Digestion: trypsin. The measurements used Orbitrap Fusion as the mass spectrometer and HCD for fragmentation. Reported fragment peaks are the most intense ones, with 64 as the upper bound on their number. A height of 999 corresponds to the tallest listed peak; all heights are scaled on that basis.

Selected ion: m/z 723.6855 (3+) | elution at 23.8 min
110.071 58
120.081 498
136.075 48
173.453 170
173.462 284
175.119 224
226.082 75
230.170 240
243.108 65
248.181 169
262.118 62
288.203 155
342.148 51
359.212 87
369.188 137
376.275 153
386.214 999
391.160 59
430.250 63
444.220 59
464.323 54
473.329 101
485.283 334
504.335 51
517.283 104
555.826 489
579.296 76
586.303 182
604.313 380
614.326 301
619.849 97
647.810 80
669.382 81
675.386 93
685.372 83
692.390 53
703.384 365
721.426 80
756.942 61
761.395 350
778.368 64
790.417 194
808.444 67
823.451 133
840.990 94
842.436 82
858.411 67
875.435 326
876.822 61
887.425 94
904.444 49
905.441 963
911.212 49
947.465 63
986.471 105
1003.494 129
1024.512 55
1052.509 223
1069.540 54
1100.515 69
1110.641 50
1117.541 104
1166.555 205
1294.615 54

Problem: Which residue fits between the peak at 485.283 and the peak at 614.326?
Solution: A difference of 129.043 is observed; it matches glutamate (E), residue mass 129.043.

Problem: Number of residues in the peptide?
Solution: The peptide has 17 residues.

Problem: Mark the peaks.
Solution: 175.119 -> y1 +R, 386.214 -> y3 +PN, 485.283 -> y4 +V, 614.326 -> y5 +E, 761.395 -> y6 +F, 875.435 -> y7 +N, 1003.494 -> y8 +Q, 1117.541 -> y9 +N, 359.212 -> b1 +(tmt)-E, 430.250 -> b2 +A, 517.283 -> b3 +S, 604.313 -> b4 +S, 703.384 -> b5 +V, 790.417 -> b6 +S, 905.441 -> b7 +D, 1052.509 -> b8 +F, 1166.555 -> b9 +N, 1294.615 -> b10 +Q, 369.188 -> y3-NH3, 858.411 -> y7-NH3, 986.471 -> y8-NH3, 1100.515 -> y9-NH3, 586.303 -> b4-H2O, 685.372 -> b5-H2O, 887.425 -> b7-H2O, 675.386 -> a5, 1024.512 -> a8, 243.108 -> int(NQ), 262.118 -> int(FN), 391.160 -> int(NFE), 120.081 -> imm F, 230.170 -> cleaved tag

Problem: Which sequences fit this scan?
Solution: (tmt)-EASSVSDFNQNFEVPNR
Match confidence: near certain